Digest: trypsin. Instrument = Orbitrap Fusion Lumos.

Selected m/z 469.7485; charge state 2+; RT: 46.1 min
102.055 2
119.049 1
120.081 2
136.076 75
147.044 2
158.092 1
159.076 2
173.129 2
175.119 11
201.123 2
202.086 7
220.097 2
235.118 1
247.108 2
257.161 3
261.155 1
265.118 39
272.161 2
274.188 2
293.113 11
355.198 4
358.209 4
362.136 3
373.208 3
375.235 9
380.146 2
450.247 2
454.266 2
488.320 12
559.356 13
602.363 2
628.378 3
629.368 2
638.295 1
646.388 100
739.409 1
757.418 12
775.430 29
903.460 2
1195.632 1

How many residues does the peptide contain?
Residues: 8.

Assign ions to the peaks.
175.119: y1 +R | 274.188: y2 +V | 375.235: y3 +T | 488.320: y4 +L | 559.356: y5 +A | 646.388: y6 +S | 775.430: y7 +E | 293.113: b2 +YE | 380.146: b3 +S | 158.092: y1-17 | 257.161: y2-17 | 358.209: y3-17 | 628.378: y6-18 | 629.368: y6-17 | 757.418: y7-18 | 362.136: b3-18 | 265.118: a2 | 159.076: int(SA) | 173.129: int(TV-28) | 201.123: int(TV) | 272.161: int(SAL) | 373.208: int(SALT) | 102.055: imm. E | 136.076: imm. Y

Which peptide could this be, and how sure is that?
YESALTVR, probable, 90%

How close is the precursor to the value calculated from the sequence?
The expected m/z is 469.7507, making the error -4.7 ppm.

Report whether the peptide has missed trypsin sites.
No missed cleavages.

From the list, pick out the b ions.
b2 and b3.

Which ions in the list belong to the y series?
y1, y2, y3, y4, y5, y6 and y7.